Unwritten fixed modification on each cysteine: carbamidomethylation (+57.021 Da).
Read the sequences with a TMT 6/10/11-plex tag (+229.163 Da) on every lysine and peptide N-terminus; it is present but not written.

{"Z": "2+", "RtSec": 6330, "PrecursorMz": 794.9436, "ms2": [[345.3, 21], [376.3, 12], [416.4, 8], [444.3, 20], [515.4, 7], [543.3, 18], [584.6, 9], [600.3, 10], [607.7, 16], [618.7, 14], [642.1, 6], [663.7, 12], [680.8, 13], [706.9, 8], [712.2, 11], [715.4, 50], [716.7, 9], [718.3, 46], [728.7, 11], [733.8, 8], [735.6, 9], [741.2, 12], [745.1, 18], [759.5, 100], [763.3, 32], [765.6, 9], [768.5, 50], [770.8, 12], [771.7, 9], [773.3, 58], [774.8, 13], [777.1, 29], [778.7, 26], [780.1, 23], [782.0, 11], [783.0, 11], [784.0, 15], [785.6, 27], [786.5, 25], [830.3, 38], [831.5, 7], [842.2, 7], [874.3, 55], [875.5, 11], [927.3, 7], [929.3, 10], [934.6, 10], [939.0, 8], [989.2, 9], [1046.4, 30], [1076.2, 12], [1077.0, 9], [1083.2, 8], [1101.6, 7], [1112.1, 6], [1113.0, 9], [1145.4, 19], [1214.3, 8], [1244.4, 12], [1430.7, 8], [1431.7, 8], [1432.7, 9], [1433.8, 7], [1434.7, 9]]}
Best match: DVVGN(deam)DVATILSR
Confidence in the match: 99%
Modifications: deamidation on N5; Chemical formula: C65[13C]4H118N17[15N]O24; Error: +3.5 ppm; Cleavages seen: 8 of 12; Source protein: Actin-binding protein WASF2 (WASF2, Q9Y6W5)
Identified fragments:
345.3,b1
416.4,a2
444.3,b2
515.4,a3
543.3,b3
600.3,b4
715.4,b5
759.5,y7
830.3,b6
874.3,y8
875.5,y8 M+1
929.3,b7
989.2,y9
1046.4,y10
1101.6,b9
1145.4,y11
1244.4,y12

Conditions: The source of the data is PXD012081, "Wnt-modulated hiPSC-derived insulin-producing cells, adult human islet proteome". The specimen is from Homo sapiens. Experimental condition: run type: fraction series; material: hiPSC-derived pancreatic endocrine cells and adult pancreatic islets (mixed in TMT pool); extract: basic pH reversed-phase peptide fraction. The peptides come from proteins digested with trypsin. How were the spectra acquired? On Orbitrap Fusion, using CID. Fragment m/z values are accurate only to about 0.5.